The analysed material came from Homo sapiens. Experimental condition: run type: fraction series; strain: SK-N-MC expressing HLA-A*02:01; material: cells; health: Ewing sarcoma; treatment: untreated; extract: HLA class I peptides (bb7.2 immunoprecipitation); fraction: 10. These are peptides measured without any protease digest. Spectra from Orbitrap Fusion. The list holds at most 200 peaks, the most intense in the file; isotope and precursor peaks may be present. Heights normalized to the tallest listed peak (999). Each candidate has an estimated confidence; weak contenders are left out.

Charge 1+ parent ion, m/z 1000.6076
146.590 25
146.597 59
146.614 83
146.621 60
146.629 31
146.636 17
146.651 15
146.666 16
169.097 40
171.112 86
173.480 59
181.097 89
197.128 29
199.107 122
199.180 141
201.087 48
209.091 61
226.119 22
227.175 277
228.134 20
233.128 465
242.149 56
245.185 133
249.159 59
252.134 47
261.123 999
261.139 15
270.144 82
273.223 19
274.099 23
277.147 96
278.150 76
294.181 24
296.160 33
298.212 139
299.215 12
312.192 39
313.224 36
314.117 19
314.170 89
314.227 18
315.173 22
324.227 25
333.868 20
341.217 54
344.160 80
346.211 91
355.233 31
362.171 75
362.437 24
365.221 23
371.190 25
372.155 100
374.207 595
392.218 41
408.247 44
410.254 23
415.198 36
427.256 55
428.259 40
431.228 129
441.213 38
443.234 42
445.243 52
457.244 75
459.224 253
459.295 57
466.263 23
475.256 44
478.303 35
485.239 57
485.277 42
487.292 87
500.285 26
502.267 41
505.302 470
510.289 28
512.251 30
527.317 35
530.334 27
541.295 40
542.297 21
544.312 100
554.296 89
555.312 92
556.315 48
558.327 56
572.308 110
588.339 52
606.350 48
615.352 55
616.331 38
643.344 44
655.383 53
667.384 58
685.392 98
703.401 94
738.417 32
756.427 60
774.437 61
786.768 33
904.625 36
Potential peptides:
1. LLAPTPYII (99%)
Mods: none
Precursor error: -0.1 ppm
Source protein: MAP kinase-activating death domain protein (MADD, Q8WXG6)
Location: 367-375
Organism: Homo sapiens
Observed mass: 999.600 Da
Interpreted peaks: PYI internal = 374.207; y_4 = 505.302; b_2 = 227.175; PTPY internal = 459.224; a_2 = 199.180; b_3 = 298.212; y_2 = 245.185; PTPYI internal = 572.308; y_6-H2O = 685.392; y_6 = 703.401; y_4-H2O = 487.292; APT internal = 270.144; TPY-H2O internal = 344.160; PTP-H2O internal = 278.150; TPY internal = 362.171; y_7 = 774.437; b_7 = 756.427; y_5-H2O = 588.339; y_5 = 606.350; APT-H2O internal = 252.134; TPYI internal = 475.256; y_3 = 408.247; b_5-H2O = 478.303; PTP internal = 296.160; b_7-H2O = 738.417; b_3 M+1 = 299.215